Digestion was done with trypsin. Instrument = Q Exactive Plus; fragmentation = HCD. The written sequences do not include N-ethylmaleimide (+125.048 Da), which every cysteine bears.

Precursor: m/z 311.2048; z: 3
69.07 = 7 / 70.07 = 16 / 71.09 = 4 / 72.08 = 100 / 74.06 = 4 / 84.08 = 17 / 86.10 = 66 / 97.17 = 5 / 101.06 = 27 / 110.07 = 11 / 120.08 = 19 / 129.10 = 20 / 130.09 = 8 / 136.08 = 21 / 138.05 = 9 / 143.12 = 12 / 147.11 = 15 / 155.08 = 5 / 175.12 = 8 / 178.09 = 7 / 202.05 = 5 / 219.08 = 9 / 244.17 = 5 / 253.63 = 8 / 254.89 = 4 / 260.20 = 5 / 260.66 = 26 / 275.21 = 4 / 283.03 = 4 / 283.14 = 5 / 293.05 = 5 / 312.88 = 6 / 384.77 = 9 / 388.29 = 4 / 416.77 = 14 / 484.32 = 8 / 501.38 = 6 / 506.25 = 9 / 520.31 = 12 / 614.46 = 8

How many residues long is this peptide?
A total of 8 residues.

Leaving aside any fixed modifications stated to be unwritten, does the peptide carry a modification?
Yes. Modification entry: oxidation on M3.

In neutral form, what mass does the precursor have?
930.593 Da, i.e. (m/z − 1.00728) × 3.

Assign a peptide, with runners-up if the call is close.
1) VAM(ox)ILLKK	99%

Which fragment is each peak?
m/z 72.08: immonium V
m/z 74.06: y_1^2
m/z 84.08: immonium K-17
m/z 86.10: immonium L/I
m/z 129.10: y_1-18
m/z 130.09: y_1-17
m/z 143.12: a_2
m/z 147.11: y_1
m/z 219.08: int AM(ox)
m/z 275.21: y_2
m/z 384.77: y_7-64^2
m/z 388.29: y_3
m/z 416.77: y_7^2
m/z 501.38: y_4
m/z 614.46: y_5

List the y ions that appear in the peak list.
y1, y2, y3, y4, y5 and y7.

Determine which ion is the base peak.
You are looking at immonium V at m/z 72.08, which corresponds to the immonium ion of valine.

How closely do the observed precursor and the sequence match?
The calculated m/z is 311.2051, so the error is -1.1 ppm.